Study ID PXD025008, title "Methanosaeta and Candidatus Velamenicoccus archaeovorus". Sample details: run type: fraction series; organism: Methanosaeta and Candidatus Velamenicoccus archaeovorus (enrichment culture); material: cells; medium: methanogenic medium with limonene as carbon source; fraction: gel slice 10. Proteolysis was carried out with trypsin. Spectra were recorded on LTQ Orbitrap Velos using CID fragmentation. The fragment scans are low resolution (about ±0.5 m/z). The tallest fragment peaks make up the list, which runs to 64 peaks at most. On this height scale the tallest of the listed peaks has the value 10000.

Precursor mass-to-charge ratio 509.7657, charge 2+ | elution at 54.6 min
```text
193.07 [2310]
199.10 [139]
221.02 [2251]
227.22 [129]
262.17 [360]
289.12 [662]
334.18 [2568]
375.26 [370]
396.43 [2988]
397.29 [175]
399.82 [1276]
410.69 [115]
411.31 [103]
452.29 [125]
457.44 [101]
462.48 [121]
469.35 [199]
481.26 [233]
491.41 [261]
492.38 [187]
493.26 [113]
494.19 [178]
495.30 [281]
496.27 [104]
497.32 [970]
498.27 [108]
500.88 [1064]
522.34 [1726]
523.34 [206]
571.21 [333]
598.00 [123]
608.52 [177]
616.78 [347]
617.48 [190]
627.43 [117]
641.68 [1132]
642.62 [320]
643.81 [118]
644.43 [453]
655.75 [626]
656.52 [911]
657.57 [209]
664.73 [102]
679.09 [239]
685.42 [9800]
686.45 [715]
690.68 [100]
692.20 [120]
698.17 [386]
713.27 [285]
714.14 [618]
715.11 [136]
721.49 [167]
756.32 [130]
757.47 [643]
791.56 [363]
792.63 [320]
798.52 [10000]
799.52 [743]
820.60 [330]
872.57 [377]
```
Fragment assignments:
262.17  y2 +DK
375.26  y3 +I
522.34  y4 +F
685.42  y5 +Y
798.52  y6 +L
399.82  y6(2+)
221.02  b2 +GY
334.18  b3 +L
497.32  b4 +Y
644.43  b5 +F
757.47  b6 +I
872.57  b7 +D
193.07  a2
500.88  precursor-H2O(2+)
498.27  b4 13C
523.34  y4 13C
686.45  y5 13C
799.52  y6 13C
Proposed sequence: GYLYFIDK, uncertain, 50%; GYLYFLDK, uncertain, 50%
The sequence fits with Ile and with Leu.
Precursor neutral mass: 1017.517 Da